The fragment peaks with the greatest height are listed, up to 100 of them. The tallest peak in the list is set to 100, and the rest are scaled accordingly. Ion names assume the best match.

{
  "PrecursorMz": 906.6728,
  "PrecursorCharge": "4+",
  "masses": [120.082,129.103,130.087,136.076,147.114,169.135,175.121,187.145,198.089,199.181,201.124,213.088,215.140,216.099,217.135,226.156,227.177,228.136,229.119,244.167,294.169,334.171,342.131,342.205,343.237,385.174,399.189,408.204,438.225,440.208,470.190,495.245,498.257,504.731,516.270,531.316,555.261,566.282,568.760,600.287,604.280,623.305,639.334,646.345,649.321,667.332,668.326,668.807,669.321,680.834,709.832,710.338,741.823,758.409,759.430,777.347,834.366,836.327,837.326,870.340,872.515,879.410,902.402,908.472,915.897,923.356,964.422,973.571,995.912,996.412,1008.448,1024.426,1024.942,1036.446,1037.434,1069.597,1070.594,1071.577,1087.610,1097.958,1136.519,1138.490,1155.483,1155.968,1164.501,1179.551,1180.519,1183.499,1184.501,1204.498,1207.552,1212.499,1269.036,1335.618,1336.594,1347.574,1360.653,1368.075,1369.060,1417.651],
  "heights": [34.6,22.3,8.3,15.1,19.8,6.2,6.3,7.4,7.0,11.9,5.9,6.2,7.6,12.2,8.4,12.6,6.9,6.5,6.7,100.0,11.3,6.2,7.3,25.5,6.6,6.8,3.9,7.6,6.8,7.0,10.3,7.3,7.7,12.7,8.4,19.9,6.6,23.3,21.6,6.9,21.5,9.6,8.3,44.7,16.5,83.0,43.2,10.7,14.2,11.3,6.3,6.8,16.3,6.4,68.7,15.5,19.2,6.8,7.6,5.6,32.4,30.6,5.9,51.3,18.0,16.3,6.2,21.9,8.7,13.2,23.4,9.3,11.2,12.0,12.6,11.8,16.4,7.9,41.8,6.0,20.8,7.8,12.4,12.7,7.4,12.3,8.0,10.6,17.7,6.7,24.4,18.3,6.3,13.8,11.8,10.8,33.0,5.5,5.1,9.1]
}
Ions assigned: 120.08 (Imm-F), 129.10 (y1-H2O), 130.09 (y1-NH3), 136.08 (Imm-Y), 147.11 (y1), 187.15 (internal TL-CO), 198.09 (internal NT-H2O), 199.18 (internal LI-CO), 201.12 (internal TV), 213.09 (internal PD), 215.14 (internal TL), 216.10 (internal NT), 226.16 (y2-H2O), 227.18 (internal LI), 228.14 (internal NL), 229.12 (internal ID), 244.17 (y2), 294.17 (b2), 334.17 (b6 2+), 342.13 (internal PDE), 342.21 (internal LID), 343.24 (y3), 385.17 (internal ATPD), 440.21 (b8 2+), 470.19 (internal PDEQ), 495.25 (b4), 504.73 (b9 2+), 531.32 (y5), 566.28 (b5), 568.76 (b10 2+), 604.28 (b11 2+), 639.33 (a6), 646.35 (y6), 649.32 (b6-H2O), 667.33 (b6), 741.82 (b13 2+), 759.43 (y7), 777.35 (b14 2+), 834.37 (b15 2+), 872.52 (y8), 879.41 (b8), 915.90 (b16 2+), 973.57 (y9), 995.91 (b17 2+), 996.41 (b17 2+ iso1), 1008.45 (b9), 1024.43 (b18 2+), 1069.60 (y10-H2O), 1070.59 (y10-NH3), 1087.61 (y10), 1097.96 (b19 2+), 1136.52 (b10), 1155.48 (b20 2+), 1179.55 (a11), 1207.55 (b11), 1212.50 (b21 2+), 1269.04 (b22 2+), 1335.62 (b12), 1368.08 (b24-NH3 2+)
Likeliest peptide: RHNSATPDEQAQM[Oxidation]ANYC[Carbamidomethyl]GFDNLNTLIDSTVPK 99%
Intensity explained: 70%; Cleavages seen: 27 of 31; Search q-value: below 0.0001; Observed mass: 3622.662 Da; Residues whose order the peaks leave open: R1-H2, N3-S4, P7-D8, S28-T29

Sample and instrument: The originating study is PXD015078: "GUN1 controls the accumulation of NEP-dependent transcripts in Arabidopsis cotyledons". The biological source of the sample is Arabidopsis thaliana. Experimental condition: strain: Col-0; genotype: wild type; material: seedlings (cotyledons); treatment: none (no lincomycin); time: 6 days after sowing; extract: soluble protein fraction. The protease here was trypsin. MS/MS acquired on Q Exactive.